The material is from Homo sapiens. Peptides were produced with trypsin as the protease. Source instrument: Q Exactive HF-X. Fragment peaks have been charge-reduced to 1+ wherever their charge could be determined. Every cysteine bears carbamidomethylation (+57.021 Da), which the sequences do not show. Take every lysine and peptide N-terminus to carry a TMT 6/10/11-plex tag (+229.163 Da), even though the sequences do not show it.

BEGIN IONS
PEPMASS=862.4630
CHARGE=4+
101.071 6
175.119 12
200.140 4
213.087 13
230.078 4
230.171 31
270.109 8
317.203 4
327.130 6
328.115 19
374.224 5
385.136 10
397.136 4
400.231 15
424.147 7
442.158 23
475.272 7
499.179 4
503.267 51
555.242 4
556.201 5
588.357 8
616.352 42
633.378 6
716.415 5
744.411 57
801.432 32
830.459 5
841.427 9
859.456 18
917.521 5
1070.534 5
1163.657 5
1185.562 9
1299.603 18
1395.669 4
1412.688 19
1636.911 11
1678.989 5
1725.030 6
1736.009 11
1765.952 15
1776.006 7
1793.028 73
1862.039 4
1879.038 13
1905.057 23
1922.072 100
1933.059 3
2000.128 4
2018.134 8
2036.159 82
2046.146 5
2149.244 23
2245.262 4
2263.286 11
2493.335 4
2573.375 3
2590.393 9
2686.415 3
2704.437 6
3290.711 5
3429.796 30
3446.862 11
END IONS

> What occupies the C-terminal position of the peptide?
Arginine (R).

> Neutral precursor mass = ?
3445.823 Da, where the mass equals 4 times (m/z − 1.00728).

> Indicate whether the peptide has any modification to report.
None.

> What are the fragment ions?
175.119 = y1, 400.231 = y4, 917.521 = y6, 1163.657 = y8, 1678.989 = y11, 1736.009 = y12, 1793.028 = y13, 1922.072 = y14, 317.203 = b1, 374.224 = b2, 503.267 = b3, 616.352 = b4, 744.411 = b5, 801.432 = b6, 1070.534 = b9, 1185.562 = b10, 1299.603 = b11, 1412.688 = b12, 1776.006 = y13-NH3, 1905.057 = y14-NH3, 2018.134 = y15-NH3, 2245.262 = y17-NH3, 2686.415 = y22-NH3, 841.427 = b7-NH3, 1395.669 = b12-NH3, 475.272 = a3, 588.357 = a4, 716.415 = a5, 213.087 = int(PD), 230.078 = int(DN), 270.109 = int(GPD), 327.130 = int(GGPD), 328.115 = int(PDD), 385.136 = int(GPDD), 442.158 = int(PDDN), 555.242 = int(PDDNL), 101.071 = Q immonium, 230.171 = cleaved tag

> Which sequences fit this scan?
SGELQGGPDDNLIEGGGTKFVCKPGAR
Estimated confidence: almost certain, 99%
Could also be: none found

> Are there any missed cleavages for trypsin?
1 found, after K19.